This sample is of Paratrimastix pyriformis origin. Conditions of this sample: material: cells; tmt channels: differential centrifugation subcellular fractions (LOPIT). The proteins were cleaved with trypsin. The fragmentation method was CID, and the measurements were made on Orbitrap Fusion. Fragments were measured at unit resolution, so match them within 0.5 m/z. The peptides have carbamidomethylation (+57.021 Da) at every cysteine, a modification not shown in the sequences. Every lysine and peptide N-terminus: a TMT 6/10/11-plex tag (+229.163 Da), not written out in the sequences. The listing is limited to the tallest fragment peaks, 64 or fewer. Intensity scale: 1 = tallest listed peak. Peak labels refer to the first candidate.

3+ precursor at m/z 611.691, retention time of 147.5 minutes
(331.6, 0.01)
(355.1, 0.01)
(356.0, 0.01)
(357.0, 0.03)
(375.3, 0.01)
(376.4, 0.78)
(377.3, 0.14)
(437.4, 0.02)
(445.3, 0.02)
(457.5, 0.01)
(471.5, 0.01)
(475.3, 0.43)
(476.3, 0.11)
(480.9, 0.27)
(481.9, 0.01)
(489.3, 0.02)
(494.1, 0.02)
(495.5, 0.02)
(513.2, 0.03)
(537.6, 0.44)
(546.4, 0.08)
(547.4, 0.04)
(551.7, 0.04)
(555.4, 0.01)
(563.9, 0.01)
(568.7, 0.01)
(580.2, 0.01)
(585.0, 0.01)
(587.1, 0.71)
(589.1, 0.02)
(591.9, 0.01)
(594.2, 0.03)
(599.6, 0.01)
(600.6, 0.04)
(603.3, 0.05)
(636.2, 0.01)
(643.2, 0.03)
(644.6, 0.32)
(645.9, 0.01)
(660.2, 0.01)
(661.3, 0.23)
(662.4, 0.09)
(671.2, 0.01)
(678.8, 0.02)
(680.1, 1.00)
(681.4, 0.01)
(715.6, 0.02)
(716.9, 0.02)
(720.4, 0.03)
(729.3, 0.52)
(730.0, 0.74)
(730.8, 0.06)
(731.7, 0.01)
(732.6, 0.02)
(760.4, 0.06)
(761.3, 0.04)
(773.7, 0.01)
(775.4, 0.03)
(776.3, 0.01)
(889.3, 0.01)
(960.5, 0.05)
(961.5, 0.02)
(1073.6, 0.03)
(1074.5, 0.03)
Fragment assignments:
mz,ion
376.4,y1 +K
475.3,y2 +V
546.4,y3 +A
661.3,y4 +D
760.4,y5 +V
643.2,y10²⁺
775.4,b5
445.3,b6²⁺ +N
960.5,b7 +A
480.9,b7²⁺
1073.6,b8 +L
537.6,b8²⁺
587.1,b9²⁺ +V
644.6,b10²⁺ +D
680.1,b11²⁺ +A
729.3,b12²⁺ +V
720.4,b12-H2O²⁺
377.3,y1+i
476.3,y2+i
776.3,b5+i
961.5,b7+i
1074.5,b8+i
Candidates, best first: {"DM[+15.9949]GIINALVDAVK": "near certain"}
Mods: oxidation on M2; Calculated monoisotopic mass: 1832.0483 Da; Intensity explained: 77%; Bond coverage: 9 of 12; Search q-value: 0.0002; Order not shown by the fragments: D1-G3